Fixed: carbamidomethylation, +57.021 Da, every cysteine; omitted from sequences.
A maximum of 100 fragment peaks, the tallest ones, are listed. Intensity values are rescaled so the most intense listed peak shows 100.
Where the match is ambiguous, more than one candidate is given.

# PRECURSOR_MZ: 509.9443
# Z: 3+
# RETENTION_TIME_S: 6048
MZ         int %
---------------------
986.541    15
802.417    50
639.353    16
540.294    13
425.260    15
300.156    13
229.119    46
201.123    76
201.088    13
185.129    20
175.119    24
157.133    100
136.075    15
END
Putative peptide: ALDLEAIYVDLHR (confidence 0.99)
Chemical formula: C69H110N18O21
Calculated mass: 1526.8093 Da
Mass error: +1.2 ppm
Explained intensity: 100%
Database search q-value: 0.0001
Precursor neutral mass: 1526.811 Da
Residues whose order the peaks leave open: A1-L2, L4-E5, A6-I7, L11-H12
Ions assigned: {"imm Y": 136.075, "a2": 157.133, "y1": 175.119, "b2": 185.129, "internal EA": 201.088, "internal LD-CO": 201.123, "internal LD": 229.119, "b3": 300.156, "y3": 425.260, "y4": 540.294, "y5": 639.353, "y6": 802.417, "y8": 986.541}

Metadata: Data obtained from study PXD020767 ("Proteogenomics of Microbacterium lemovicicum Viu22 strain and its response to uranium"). organism=Microbacterium sp. LEw-1055. Conditions of this sample: strain: Viu22. The sample was digested using trypsin. Recorded on Q Exactive HF.